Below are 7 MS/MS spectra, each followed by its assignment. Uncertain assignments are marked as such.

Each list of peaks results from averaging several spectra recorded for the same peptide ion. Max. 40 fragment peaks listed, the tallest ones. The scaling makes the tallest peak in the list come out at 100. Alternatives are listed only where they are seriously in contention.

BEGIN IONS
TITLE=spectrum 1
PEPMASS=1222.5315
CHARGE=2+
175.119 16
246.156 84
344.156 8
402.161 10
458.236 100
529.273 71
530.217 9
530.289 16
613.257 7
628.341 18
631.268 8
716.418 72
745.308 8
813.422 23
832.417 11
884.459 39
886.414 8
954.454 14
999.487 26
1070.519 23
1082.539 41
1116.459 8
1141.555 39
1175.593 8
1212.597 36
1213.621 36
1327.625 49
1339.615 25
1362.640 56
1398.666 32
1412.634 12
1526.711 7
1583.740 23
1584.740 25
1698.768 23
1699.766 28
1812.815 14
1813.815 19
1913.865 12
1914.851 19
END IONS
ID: ADSGAQTN[Deamidated]N[Deamidated]GQAN[Deamidated]AAADAGQVAPDAR
Confidence: high, 99%
Also possible: none close
Annotated peaks: y1 at 175.12 | y2 at 246.16 | y4 at 458.24 | y5 at 529.27 | y6 at 628.34 | y8 at 813.42 | y9 at 884.46 | y10 at 999.49 | y11 at 1070.52 | y12 at 1141.56 | y13 at 1212.60 | y14 at 1327.63 | y15 at 1398.67 | y16 at 1526.71 | y17 at 1583.74 | y18 at 1698.77 | y20 at 1914.85 | b5 at 402.16 | b6 at 530.22 | b7 at 631.27 | y3-NH3 at 344.16 | b7-H2O at 613.26 | y17 13C at 1584.74 | y18 13C at 1699.77

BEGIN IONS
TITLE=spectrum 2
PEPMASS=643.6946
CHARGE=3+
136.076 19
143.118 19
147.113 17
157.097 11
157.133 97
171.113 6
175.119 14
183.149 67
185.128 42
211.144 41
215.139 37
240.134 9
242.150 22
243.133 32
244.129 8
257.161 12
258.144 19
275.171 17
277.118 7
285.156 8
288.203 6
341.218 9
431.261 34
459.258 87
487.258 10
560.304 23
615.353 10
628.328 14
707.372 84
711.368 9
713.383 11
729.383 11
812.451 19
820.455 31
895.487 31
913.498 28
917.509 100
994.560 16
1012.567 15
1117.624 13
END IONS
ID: ALGVEDKVTVPLFEGVQK
Confidence: high, 99%
Also possible: none close
Annotated peaks: y1 at 147.11 | y2 at 275.17 | y4 at 431.26 | y5 at 560.30 | y6 at 707.37 | y7 at 820.46 | y8 at 917.51 | y8++ at 459.26 | y10 at 1117.62 | b2 at 185.13 | b3 at 242.15 | b4 at 341.22 | b7 at 713.38 | b8 at 812.45 | b9 at 913.50 | b10 at 1012.57 | y2-H2O at 257.16 | y2-NH3 at 258.14 | b9-H2O at 895.49 | b10-H2O at 994.56 | a2 at 157.13 | internal-LG-CO at 143.12 | internal-GV at 157.10 | internal-LG at 171.11 | internal-PL-CO at 183.15 | internal-PL at 211.14 | internal-DK at 244.13 | internal-FE at 277.12 | internal-GVQ at 285.16 | internal-PLFE at 487.26

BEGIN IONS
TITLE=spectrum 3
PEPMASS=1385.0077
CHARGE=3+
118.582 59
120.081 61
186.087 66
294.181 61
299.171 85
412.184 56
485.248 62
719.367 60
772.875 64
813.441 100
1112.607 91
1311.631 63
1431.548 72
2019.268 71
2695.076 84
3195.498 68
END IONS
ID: ANIAC[Carbamidomethyl]PSILDYSILNDNGSM[Oxidation]FNTPPTFAWYLSGLVFK
Confidence: low, 60%
Also possible: none close
Annotated peaks: y2 at 294.18 | y9 at 1112.61 | y14++ at 813.44 | y23++ at 1311.63 | b2 at 186.09 | b3 at 299.17 | y28-H2O at 3195.50 | imm. F at 120.08

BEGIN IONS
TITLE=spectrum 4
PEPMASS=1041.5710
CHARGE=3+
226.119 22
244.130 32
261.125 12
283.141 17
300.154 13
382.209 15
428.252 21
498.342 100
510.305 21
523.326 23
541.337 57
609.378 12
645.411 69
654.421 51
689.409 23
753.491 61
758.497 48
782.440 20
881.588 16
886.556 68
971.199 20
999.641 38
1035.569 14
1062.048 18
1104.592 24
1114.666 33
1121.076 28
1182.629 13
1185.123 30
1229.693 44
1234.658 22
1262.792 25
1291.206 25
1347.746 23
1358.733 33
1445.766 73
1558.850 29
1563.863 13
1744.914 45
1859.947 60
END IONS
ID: ALDKLIVKPN[Deamidated]AVN[Deamidated]GELSEDDIQLFPLLR
Confidence: high, 99%
Also possible: none close
Annotated peaks: y4 at 498.34 | y5 at 645.41 | y6 at 758.50 | y7 at 886.56 | y8 at 999.64 | y9 at 1114.67 | y10 at 1229.69 | y11 at 1358.73 | y12 at 1445.77 | y13 at 1558.85 | y15 at 1744.91 | y16 at 1859.95 | b3 at 300.15 | b4 at 428.25 | b5 at 541.34 | b6 at 654.42 | b7 at 753.49 | b8 at 881.59 | b5-H2O at 523.33 | parent-H2O+++ at 1035.57 | internal-DK at 244.13

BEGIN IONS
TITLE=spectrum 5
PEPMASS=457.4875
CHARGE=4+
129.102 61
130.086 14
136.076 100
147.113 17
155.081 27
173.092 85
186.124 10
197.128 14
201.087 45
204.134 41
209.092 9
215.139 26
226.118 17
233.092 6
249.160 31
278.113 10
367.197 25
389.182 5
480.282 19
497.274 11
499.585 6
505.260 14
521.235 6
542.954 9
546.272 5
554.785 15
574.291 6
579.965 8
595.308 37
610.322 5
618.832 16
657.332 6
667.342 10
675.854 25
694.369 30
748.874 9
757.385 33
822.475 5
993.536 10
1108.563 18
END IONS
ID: AEIYNKDGNKVDLYGK
Confidence: high, 99%
Also possible: none close
Annotated peaks: y1 at 147.11 | y2 at 204.13 | y3 at 367.20 | y4 at 480.28 | y5 at 595.31 | y7 at 822.48 | y9 at 993.54 | y9++ at 497.27 | y10 at 1108.56 | y10++ at 554.79 | y11++ at 618.83 | y12++ at 675.85 | y13++ at 757.39 | y13+++ at 505.26 | y14+++ at 542.95 | b2 at 201.09 | y1-H2O at 129.10 | y1-NH3 at 130.09 | y2-H2O at 186.12 | y10-NH3++ at 546.27 | y11-NH3++ at 610.32 | y12-NH3++ at 667.34 | y13-NH3++ at 748.87 | a2 at 173.09 | internal-YN at 278.11 | internal-YNKD at 521.24 | imm. Y at 136.08

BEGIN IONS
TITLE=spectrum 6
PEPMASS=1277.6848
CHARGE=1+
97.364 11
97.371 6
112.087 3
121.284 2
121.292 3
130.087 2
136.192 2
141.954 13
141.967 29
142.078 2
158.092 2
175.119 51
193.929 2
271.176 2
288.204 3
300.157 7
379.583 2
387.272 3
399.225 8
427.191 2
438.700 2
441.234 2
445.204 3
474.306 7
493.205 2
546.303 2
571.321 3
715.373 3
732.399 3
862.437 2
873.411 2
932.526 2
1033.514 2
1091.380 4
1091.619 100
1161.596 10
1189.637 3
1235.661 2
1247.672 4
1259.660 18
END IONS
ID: ADLVFGSNSVLR
Confidence: high, 99%
Also possible: none close
Annotated peaks: y1 at 175.12 | y2 at 288.20 | y3 at 387.27 | y4 at 474.31 | y7 at 732.40 | y10 at 1091.62 | b3 at 300.16 | b4 at 399.23 | y7-NH3 at 715.37 | y8-NH3 at 862.44 | y11-NH3 at 1189.64 | b9-H2O at 873.41 | parent-H2O at 1259.66 | imm. R-NH3 at 112.09

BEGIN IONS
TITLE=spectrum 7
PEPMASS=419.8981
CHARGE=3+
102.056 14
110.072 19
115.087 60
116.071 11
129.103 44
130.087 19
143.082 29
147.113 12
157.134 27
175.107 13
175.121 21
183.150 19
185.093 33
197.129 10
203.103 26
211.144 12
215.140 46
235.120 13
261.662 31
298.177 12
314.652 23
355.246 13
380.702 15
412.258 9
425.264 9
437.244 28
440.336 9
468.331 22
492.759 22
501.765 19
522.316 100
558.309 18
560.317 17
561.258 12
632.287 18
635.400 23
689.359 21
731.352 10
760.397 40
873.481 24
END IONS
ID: AALELAEQREK
Confidence: high, 99%
Also possible: none close
Annotated peaks: y1 at 147.11 | y4 at 560.32 | y5 at 689.36 | y6 at 760.40 | y6++ at 380.70 | y7 at 873.48 | y7++ at 437.24 | y8++ at 501.77 | y9++ at 558.31 | b2 at 143.08 | y1-H2O at 129.10 | y1-NH3 at 130.09 | y8-H2O++ at 492.76 | a2 at 115.09 | imm. E at 102.06

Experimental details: The analysed material came from Escherichia coli. Fragmentation = HCD.